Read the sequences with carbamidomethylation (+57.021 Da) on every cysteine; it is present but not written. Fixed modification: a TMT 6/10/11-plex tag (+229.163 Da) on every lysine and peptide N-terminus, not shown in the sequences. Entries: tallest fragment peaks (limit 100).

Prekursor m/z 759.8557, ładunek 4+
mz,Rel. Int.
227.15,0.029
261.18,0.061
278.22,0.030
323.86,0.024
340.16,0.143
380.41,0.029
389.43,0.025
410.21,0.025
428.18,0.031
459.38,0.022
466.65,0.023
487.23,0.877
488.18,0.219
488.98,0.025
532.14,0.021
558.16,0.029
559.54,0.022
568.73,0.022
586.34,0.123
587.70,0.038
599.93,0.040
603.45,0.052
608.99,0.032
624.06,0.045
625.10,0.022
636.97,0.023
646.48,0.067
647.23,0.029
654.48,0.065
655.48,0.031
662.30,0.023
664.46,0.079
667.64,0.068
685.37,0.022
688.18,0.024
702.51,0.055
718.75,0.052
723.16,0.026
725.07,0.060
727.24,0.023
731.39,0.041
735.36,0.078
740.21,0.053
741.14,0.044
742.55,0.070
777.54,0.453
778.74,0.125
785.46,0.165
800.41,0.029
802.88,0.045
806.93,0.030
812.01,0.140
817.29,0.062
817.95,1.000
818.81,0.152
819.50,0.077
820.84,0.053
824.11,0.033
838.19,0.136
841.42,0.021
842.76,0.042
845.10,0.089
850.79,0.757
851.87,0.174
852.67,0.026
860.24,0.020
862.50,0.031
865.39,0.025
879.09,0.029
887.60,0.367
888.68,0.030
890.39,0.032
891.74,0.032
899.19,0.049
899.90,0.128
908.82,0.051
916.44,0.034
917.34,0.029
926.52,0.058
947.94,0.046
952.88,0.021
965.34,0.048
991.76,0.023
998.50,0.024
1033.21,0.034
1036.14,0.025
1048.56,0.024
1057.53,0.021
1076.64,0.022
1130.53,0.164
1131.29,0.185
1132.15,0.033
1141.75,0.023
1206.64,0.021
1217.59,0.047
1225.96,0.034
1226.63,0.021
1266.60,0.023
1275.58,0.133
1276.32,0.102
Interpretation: FAESLPSDEEGENYS[+79.9663]KEVPEIE [likely, 80%] or FAESLPSDEEGENY[+79.9663]SKEVPEIE [unlikely, 10%]
The doubt is over which residue is modified.
Source protein: Proenkephalin-A (Penk, P22005)
Assignments, assuming the first: b13(2+) 817.95, y4 487.23, b5 777.54, y4+i 488.18, y17(2+) 1130.53, b18(2+) or b19-H3PO4(2+) 1275.58, b14(2+) 899.90, b5+i 778.74, y5 586.34, b4 664.46, y2 261.18, y8-H3PO4 1141.75, b8 1076.64

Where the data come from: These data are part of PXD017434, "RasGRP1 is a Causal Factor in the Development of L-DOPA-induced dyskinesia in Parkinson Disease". Species of origin: Mus musculus. Experimental condition: material: striatum; treatment: L-DOPA; extract: phosphopeptide enrichment (Fe-NTA). Protease used: trypsin. Which instrument and fragmentation? Orbitrap Fusion and CID. Low-resolution MS/MS; allow 0.5 m/z on fragment masses.